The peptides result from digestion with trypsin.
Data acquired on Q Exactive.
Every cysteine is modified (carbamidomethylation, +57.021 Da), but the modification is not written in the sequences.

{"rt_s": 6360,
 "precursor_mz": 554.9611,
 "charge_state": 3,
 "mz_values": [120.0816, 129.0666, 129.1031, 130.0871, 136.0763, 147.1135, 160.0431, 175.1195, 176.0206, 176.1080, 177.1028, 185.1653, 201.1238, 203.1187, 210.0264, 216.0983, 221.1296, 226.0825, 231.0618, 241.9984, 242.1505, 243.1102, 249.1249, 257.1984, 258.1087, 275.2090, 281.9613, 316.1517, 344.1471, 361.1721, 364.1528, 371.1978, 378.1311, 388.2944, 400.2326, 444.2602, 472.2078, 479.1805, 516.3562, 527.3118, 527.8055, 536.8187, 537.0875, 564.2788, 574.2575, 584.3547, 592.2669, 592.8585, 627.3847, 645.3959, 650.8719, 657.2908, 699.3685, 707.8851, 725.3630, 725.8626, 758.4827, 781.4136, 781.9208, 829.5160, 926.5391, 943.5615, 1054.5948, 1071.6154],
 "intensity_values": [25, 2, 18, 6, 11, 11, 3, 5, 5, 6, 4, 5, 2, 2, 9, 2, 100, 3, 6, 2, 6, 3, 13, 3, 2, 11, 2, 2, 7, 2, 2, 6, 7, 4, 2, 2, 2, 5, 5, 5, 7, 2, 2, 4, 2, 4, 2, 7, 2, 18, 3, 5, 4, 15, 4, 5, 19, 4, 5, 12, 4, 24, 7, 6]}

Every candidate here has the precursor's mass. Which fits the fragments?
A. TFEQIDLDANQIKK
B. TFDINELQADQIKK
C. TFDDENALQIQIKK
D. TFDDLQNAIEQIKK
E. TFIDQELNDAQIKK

TFDDLQNAIEQIKK, candidate D.

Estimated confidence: 99%
Labelled peaks: immonium F = 120.08, y1-H2O = 129.10, y1-NH3 = 130.09, y1 = 147.11, a2 = 221.13, internal-DD = 231.06, internal-LQ = 242.15, internal-QN = 243.11, b2 = 249.12, y2-H2O = 257.20, internal-EQ = 258.11, y2 = 275.21, internal-DDL = 344.15, b3 = 364.15, internal-IEQ = 371.20, internal-FDD = 378.13, y3 = 388.29, internal-DDLQ = 472.21, b4 = 479.18, y4 = 516.36, y9-H2O 2+ = 527.31, y9-NH3 2+ = 527.81, b5-H2O = 574.26, b5 = 592.27, y10 2+ = 592.86, y5-H2O = 627.38, y5 = 645.40, y12-NH3 2+ = 699.37, y12 2+ = 707.89, y6 = 758.48, y13 2+ = 781.41, y13 2+ isotope = 781.92, y7 = 829.52, y8-NH3 = 926.54, y8 = 943.56, y9-NH3 = 1054.59, y9 = 1071.62